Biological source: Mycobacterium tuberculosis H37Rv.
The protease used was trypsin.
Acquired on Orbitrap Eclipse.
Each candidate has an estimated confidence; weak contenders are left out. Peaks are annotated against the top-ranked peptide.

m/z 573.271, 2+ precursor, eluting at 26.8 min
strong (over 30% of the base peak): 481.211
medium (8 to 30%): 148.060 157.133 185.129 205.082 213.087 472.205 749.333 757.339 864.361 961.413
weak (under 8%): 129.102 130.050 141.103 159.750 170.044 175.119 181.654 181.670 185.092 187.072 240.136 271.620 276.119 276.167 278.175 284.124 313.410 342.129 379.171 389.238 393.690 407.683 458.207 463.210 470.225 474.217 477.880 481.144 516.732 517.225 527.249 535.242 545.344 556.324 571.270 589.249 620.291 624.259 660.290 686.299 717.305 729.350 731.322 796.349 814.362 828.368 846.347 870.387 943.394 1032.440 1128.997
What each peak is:
* 481.211 = y9++
* 864.361 = y8
* 961.413 = y9
* 749.333 = y7
* 157.133 = a2
* 185.129 = b2
* 472.205 = y9-H2O++
* 148.060 = y1
* 205.082 = y2
* 213.087 = internal PD
* 686.299 = internal PDEKTD
* 620.291 = y6
* 470.225 = internal PDEK
* 342.129 = internal PDE
* 571.270 = internal PDEKT
* 516.732 = y10++
* 187.072 = y2-H2O
* 185.092 = internal PD-CO
* 731.322 = y7-H2O
* 1032.440 = y10
* 276.119 = y3
* 943.394 = y9-H2O
* 130.050 = y1-H2O
* 846.347 = y8-H2O
* 474.217 = internal DEKT
* 284.124 = internal APD
Candidate sequences:
* IAPDEKTDAGE (99%)
Mods: none
Calculated mass: 1144.5248 Da
Explained intensity: 75%
Backbone bonds with an ion: 8 of 10
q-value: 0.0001
Protein's organism: Mycobacterium tuberculosis
Measured neutral mass: 1144.527 Da